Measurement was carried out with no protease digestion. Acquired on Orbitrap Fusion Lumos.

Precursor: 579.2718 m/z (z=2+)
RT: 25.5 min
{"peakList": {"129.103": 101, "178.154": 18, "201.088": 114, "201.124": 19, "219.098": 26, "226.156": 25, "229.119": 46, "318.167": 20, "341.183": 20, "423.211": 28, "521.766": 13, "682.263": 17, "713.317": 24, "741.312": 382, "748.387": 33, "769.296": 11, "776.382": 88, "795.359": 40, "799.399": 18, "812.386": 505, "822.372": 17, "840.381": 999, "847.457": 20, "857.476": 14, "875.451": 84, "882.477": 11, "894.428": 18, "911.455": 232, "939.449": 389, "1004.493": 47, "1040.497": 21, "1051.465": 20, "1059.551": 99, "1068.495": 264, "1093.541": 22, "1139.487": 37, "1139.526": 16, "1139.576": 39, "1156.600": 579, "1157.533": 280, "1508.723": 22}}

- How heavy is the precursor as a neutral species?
  1156.529 Da. Working: subtract the proton mass 1.00728 from the m/z, then multiply by 2.

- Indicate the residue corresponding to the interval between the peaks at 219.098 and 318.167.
  With a residue mass of 99.068, valine (V) matches the gap of 99.069.

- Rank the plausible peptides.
  REHM(ox)GNVVEA [confident]

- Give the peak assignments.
  b7 at 840.381 | a7 at 812.386 | b8 at 939.449 | b6 at 741.312 | precursor at 1157.533 | b9 at 1068.495 | a8 at 911.455 | y2-H2O at 201.088 | b7-CH4SO at 776.382 | b8-CH4SO at 875.451 | b9-CH4SO at 1004.493 | internal VE at 229.119 | b3 at 423.211 | y2 at 219.098 | a6 at 713.317 | a9 at 1040.497 | b9-NH3 at 1051.465 | y3 at 318.167 | internal VE-CO at 201.124 | b7-H2O at 822.372

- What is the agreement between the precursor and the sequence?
  m/z (calc) = 579.2720; error = -0.4 ppm.